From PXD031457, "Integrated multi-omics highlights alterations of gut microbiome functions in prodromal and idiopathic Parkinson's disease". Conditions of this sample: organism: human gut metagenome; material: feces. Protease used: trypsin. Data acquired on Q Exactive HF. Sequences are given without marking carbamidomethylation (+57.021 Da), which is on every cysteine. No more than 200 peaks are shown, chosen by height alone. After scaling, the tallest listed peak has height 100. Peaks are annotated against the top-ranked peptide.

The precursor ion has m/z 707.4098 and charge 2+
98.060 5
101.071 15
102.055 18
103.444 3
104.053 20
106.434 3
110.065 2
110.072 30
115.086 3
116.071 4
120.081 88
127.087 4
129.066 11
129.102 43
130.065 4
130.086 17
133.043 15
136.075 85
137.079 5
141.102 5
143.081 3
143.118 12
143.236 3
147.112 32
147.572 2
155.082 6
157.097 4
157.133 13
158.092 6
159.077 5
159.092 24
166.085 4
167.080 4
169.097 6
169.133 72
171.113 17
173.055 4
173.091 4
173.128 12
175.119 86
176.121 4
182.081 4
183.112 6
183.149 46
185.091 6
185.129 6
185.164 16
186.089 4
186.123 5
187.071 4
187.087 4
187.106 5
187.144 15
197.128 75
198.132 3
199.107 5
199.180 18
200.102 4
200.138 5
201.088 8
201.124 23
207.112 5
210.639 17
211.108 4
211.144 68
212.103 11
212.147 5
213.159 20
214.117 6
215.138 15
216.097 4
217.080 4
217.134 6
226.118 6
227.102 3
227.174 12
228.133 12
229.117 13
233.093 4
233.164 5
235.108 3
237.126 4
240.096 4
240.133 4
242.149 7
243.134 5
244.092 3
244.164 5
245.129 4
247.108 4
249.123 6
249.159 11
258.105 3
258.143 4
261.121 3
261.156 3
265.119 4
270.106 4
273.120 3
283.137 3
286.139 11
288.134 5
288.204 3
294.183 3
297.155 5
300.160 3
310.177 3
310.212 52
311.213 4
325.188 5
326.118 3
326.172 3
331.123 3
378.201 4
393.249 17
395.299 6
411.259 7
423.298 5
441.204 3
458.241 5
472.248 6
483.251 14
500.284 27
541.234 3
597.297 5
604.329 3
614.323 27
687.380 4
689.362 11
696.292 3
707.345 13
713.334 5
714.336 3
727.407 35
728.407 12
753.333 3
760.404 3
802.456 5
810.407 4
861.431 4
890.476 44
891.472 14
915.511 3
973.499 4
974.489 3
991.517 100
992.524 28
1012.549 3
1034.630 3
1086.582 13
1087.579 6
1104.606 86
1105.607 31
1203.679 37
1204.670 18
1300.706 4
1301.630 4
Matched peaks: y8 991.517, y1 175.119, y9 1104.606, imm Y 136.075, PV internal 197.128, PV-CO internal 169.133, b2 211.144, b3 310.212, a2 183.149, y7 890.476, y10 1203.679, y6 727.407, y9 M+1 1105.607, y8 M+1 992.524, y5 614.323, y4 500.284, LD-CO internal 201.124, VL internal 213.159, VL-CO internal 185.164, LT-CO internal 187.144, LT internal 215.138, y7 M+1 891.472, y4-NH3 483.251, y9-H2O 1086.582, LD internal 229.117, LN internal 228.133, y6 M+1 728.407, NP internal 212.103, PVLT internal 411.259, y1-NH3 158.092, a4 395.299, y9-H2O M+1 1087.579, imm Y M+1 137.079, LNP internal 325.188, LN-CO internal 200.138, b4 423.298, b2 M+1 212.147, y5-NH3 597.297, y11 1300.706, b3 M+1 311.213, y8-H2O 973.499, TY internal 265.119, TY-H2O internal 247.108, y1 M+1 176.121, LTY internal 378.201, y2-NH3 273.120, y8-NH3 974.489, PV internal M+1 198.132, PLD internal 326.172
Candidates:
#1 LPVLTYLNPLDR - 99%
Theoretical neutral mass: 1412.8028 Da
Precursor mass error: +1.6 ppm
Share of listed intensity explained: 58%
Backbone bonds with an ion: 9 of 11
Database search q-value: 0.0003